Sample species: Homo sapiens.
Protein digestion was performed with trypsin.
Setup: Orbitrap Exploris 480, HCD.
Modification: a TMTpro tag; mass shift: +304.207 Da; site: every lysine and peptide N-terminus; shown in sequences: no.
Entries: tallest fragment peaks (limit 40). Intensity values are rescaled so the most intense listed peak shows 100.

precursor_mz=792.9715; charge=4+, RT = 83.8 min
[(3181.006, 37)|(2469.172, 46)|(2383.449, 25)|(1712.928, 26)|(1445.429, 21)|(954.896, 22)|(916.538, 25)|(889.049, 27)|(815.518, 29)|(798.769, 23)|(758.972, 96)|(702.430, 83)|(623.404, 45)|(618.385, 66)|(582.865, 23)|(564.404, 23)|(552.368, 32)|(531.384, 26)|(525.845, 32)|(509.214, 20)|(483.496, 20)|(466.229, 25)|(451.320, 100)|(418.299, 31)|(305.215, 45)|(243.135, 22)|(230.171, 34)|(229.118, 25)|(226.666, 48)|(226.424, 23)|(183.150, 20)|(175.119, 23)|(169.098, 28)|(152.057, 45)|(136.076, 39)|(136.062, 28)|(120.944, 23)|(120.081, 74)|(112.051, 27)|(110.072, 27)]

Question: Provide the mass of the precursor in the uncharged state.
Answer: In daltons, 3167.857, from (m/z − 1.00728) × 4.

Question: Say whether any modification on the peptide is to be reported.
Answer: No reportable modification.

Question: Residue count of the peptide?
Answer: The peptide has 21 residues.

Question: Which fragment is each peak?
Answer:
mz,ion
120.081,Imm-F
169.098,internal-AP
229.118,internal-ID
243.135,internal-EI
305.215,intact tag
418.299,b1
451.320,y1
525.845,b4²⁺
552.368,y2
582.865,b5²⁺
618.385,b6²⁺
623.404,y3
702.430,b8²⁺
758.972,b9²⁺
815.518,b10²⁺
889.049,b11²⁺

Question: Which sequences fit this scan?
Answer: LAKENAPAIIFIDEIDAIATK
Estimated confidence: confident, 99%

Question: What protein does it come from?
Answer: 26S proteasome regulatory subunit 6B (PSMC4, P43686), residues 253 to 273.